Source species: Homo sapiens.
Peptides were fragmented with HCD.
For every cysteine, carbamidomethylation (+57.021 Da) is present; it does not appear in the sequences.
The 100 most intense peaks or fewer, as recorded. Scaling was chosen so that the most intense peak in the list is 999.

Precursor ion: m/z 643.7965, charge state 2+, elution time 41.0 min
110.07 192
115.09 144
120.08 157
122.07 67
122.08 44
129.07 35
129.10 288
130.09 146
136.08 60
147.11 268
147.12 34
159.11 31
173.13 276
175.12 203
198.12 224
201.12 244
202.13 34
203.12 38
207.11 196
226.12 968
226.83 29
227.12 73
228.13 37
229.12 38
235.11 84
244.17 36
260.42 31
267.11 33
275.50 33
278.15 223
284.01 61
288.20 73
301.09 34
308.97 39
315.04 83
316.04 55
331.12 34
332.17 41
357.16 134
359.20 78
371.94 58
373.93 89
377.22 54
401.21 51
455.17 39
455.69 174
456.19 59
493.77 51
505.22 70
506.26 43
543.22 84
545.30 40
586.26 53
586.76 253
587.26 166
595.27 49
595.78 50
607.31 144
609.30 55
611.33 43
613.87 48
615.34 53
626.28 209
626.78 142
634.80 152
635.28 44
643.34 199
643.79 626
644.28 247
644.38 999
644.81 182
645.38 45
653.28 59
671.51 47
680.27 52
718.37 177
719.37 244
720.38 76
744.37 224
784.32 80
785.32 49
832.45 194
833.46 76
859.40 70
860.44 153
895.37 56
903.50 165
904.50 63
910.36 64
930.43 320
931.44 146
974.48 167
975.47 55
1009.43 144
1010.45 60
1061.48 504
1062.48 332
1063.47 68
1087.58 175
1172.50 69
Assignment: PQMADHTEVMK
Confidence in the match: 0.99
Mods: none; Formula: C53H87N15O18S2; Calculated monoisotopic mass: 1285.5795 Da; Share of listed intensity explained: 50%; Backbone bonds with an ion: 10 of 10; Source protein: 3-hydroxy-3-methylglutaryl-CoA lyase, cytoplasmic (HMGCLL1, Q8TB92); Residues: 128-138; Observed mass: 1285.578 Da; Residues whose order the peaks leave open: none
Annotation:
m/z 226.12: b2
m/z 643.79: parent 2+
m/z 1061.48: y9
m/z 1062.48: y9 M+1
m/z 930.43: y8
m/z 129.10: y1-H2O
m/z 147.11: y1
m/z 586.76: y10-NH3 2+
m/z 201.12: int EV-CO
m/z 198.12: a2
m/z 744.37: y6
m/z 278.15: y2
m/z 110.07: imm. H
m/z 455.69: b8 2+
m/z 587.26: y10-NH3 2+ M+1
m/z 931.44: y8 M+1
m/z 130.09: y1-NH3
m/z 1009.43: b9
m/z 607.31: y5
m/z 357.16: b3
m/z 543.22: b5
m/z 227.12: b2 M+1
m/z 505.22: b9 2+
m/z 859.40: y7
m/z 1172.50: y10-NH3
m/z 910.36: b8
m/z 1010.45: b9 M+1
m/z 456.19: b8 2+ M+1
m/z 377.22: y3
m/z 586.26: y10-H2O 2+
m/z 680.27: b6
m/z 595.78: y10 2+ M+1
m/z 595.27: y10 2+
m/z 635.28: parent-NH3 2+
m/z 506.26: y4
m/z 455.17: int MADH
m/z 229.12: int EV
m/z 202.13: int EV-CO M+1